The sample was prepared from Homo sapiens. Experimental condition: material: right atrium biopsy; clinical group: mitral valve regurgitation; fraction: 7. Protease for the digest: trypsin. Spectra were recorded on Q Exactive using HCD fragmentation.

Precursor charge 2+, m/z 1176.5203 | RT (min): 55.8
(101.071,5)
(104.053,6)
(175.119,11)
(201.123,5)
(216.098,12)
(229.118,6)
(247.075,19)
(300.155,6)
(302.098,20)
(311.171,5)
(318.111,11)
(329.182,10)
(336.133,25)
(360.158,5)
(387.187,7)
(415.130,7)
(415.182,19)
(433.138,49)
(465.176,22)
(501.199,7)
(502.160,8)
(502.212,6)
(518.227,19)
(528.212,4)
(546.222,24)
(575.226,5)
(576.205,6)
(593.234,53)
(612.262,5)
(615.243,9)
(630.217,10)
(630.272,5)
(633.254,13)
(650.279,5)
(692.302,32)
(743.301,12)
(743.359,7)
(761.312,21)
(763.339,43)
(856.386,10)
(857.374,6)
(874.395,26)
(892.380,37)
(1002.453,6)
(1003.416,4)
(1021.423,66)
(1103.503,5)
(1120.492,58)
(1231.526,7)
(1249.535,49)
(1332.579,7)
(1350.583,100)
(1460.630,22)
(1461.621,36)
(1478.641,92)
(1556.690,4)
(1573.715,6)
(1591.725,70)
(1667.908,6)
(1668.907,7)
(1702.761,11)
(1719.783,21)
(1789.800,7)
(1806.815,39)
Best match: MDADLSQLQTEVEEAVQ[+0.9840]EC[+57.0215]R
Assignment confidence: 0.85
Alternatives: anything else (confidence 0.15)
Mods: deamidation on Q17 and carbamidomethylation on C19 | Molecular formula: C94H154N26O40S2 | Mass error: +0.1 ppm
Peak labels: y11 1350.583, y12 1478.641, y13 1591.725, y8 1021.423, y9 1120.492, y4 593.234, y10 1249.535, b4 433.138, y6 763.339, y15 1806.815, y7 892.380, y12-17 1461.621, y5 692.302, b8 874.395, b5 546.222, b7 761.312, y14 1719.783, internal DAD 302.098, a5 518.227, b2 247.075, internal DADL 415.182, b6 633.254, b7-18 743.301, internal SQ 216.098, y14-17 1702.761, y1 175.119, b3 318.111, internal LSQ 329.182, b8-18 856.386, b6-18 615.243, internal ADLS 387.187, y11-18 1332.579, y10-18 1231.526, y15-17 1789.800, b4-18 415.130, b9 1002.453, internal ADL 300.155, internal DL 229.118, b8-17 857.374, Imm-M 104.053, y13-18 1573.715, y4-17 576.205, internal LSQ-18 311.171, y4-18 575.226, internal LS 201.123, b10 1103.503, Imm-Q 101.071, b5-18 528.212, y8-18 1003.416